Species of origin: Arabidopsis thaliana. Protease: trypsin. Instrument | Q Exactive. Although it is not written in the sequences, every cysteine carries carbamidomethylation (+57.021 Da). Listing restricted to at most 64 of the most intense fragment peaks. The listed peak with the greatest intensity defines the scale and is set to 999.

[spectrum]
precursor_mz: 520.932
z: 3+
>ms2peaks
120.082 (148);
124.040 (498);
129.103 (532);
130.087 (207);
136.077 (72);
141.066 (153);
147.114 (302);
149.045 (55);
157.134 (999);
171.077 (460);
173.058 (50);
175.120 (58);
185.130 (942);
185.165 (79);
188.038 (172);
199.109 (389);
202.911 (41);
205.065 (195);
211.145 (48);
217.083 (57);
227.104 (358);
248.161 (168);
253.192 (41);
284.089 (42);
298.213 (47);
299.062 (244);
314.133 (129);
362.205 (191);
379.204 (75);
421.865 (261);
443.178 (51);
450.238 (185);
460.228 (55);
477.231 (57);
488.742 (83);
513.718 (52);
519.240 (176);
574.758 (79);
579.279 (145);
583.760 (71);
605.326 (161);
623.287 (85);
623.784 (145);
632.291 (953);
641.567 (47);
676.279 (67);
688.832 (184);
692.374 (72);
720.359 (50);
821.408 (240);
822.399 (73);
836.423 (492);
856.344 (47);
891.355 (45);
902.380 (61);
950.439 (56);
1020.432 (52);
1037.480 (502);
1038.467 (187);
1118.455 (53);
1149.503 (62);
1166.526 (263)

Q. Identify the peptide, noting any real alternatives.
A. ALLPESETDKDSQK
Confidence in the match: confident, 99%

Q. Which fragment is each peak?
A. 157.13 a2; 632.29 y11++; 185.13 b2; 129.10 y1-H2O; 1037.48 y9; 199.11 int(PE-CO); 227.10 int(PE); 147.11 y1; 1166.53 y10; 421.87 y11+++; 821.41 y7; 130.09 y1-NH3; 362.21 y3; 688.83 y12++; 519.24 y9++; 605.33 y5; 623.78 y11-NH3++; 314.13 int(PES); 623.29 y11-H2O++; 574.76 y10-H2O++; 583.76 y10++; 1149.50 y10-NH3; 477.23 y4; 217.08 int(ES); 950.44 y8; 1020.43 y9-NH3; 443.18 int(PESE); 720.36 y6; 211.15 int(LP); 298.21 b3